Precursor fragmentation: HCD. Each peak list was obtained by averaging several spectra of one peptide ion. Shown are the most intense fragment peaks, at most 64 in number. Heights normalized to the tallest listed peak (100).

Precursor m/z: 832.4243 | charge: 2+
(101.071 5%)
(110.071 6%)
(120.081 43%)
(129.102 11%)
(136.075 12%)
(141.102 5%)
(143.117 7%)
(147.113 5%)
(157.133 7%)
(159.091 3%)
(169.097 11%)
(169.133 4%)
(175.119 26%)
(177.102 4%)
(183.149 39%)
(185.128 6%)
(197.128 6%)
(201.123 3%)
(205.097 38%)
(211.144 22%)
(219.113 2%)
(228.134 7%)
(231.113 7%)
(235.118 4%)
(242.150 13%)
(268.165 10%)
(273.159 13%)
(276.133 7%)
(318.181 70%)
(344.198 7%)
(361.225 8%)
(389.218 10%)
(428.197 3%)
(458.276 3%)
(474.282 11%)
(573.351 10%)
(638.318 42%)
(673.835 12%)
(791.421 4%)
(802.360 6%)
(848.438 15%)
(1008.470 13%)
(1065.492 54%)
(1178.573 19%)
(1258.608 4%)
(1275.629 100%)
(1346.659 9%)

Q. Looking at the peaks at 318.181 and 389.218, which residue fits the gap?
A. With a residue mass of 71.037, alanine (A) matches the gap of 71.037.

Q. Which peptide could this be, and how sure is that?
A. FGLAPLGC(+57.02)GW(+31.99)VIWR (0.99)

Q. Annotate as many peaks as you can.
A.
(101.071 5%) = unassigned
(110.071 6%) = unassigned
(120.081 43%) = imm. F
(129.102 11%) = unassigned
(136.075 12%) = unassigned
(141.102 5%) = int(AP-CO)
(143.117 7%) = unassigned
(147.113 5%) = unassigned
(157.133 7%) = int(LA-CO)
(159.091 3%) = imm. W
(169.097 11%) = int(AP)
(169.133 4%) = unassigned
(175.119 26%) = y_1+
(177.102 4%) = a_2+
(183.149 39%) = int(PL-CO)
(185.128 6%) = int(LA)
(197.128 6%) = unassigned
(201.123 3%) = unassigned
(205.097 38%) = b_2+
(211.144 22%) = int(PL)
(219.113 2%) = unassigned
(228.134 7%) = unassigned
(231.113 7%) = unassigned
(235.118 4%) = unassigned
(242.150 13%) = int(GLA)
(268.165 10%) = int(PLG)
(273.159 13%) = unassigned
(276.133 7%) = unassigned
(318.181 70%) = b_3+
(344.198 7%) = unassigned
(361.225 8%) = a_4+
(389.218 10%) = b_4+
(428.197 3%) = int(PLGC(+57.02))
(458.276 3%) = unassigned
(474.282 11%) = y_3+
(573.351 10%) = y_4+
(638.318 42%) = y_10++
(673.835 12%) = y_11++
(791.421 4%) = y_5+
(802.360 6%) = unassigned
(848.438 15%) = y_6+
(1008.470 13%) = y_7+
(1065.492 54%) = y_8+
(1178.573 19%) = y_9+
(1258.608 4%) = y_10-NH3+
(1275.629 100%) = y_10+
(1346.659 9%) = y_11+

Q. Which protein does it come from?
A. Glutamate decarboxylase alpha (gadA, P69908), residues 277 to 290; the same sequence is also encoded elsewhere (other genes: 1).

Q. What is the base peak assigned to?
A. Assignment for m/z 1275.629: y_10+, i.e. the last 10 residues (PLGCGWVIWR), charge 1+.